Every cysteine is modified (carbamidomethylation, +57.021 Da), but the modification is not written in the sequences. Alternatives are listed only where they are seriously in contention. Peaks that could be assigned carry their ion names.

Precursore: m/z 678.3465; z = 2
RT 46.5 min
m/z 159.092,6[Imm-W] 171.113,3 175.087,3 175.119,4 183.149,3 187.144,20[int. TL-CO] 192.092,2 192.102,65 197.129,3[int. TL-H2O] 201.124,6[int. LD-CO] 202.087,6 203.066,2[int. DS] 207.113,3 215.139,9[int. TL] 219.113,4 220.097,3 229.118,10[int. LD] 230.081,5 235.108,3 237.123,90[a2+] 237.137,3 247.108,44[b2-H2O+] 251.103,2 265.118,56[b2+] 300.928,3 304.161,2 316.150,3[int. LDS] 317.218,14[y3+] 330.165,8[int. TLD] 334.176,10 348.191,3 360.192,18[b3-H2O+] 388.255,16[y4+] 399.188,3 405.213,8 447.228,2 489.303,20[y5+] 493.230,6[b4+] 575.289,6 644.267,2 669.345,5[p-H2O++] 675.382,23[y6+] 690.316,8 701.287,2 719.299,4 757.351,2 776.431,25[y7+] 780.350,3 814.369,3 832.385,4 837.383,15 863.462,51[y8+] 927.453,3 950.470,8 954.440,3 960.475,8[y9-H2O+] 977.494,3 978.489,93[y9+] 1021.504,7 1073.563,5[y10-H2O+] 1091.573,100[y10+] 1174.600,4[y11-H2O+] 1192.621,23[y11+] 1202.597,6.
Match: YTLDSTWTAGIK
Probability correct: 0.99
Modified residues: none | Explained intensity: 75% | Bond coverage: 9 of 11 | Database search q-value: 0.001 | Neutral mass: 1354.678 Da | Residues whose order the peaks leave open: G10-K12
Looks chimeric with: GIYAIFDQGNTR [z=2] - b2+ 171.11, y1+ 175.12, b3+ 334.18, b4+ 405.21, y4+ 447.23, y5+ 575.29, y6+ 690.32, y7+ 837.38, y8+ 950.47, y9+ 1021.50

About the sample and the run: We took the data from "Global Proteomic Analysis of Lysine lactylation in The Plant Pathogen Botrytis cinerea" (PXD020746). Proteome-wide survey of lysine lactylation in the necrotrophic plant pathogen Botrytis cinerea. Mycelial proteins from a pooled set of cultures were digested, lactylated peptides were enriched with a pan anti-lactyllysine antibody and identified by LC-MS/MS; there is no comparison between conditions. Sample conditions: organism: Botrytis cinerea; strain: B05.10; material: mycelium; genotype: wild type; medium: YEPD; extract: anti-lactyllysine enriched tryptic peptides. Protease: trypsin. Measured on Q Exactive HF (HCD).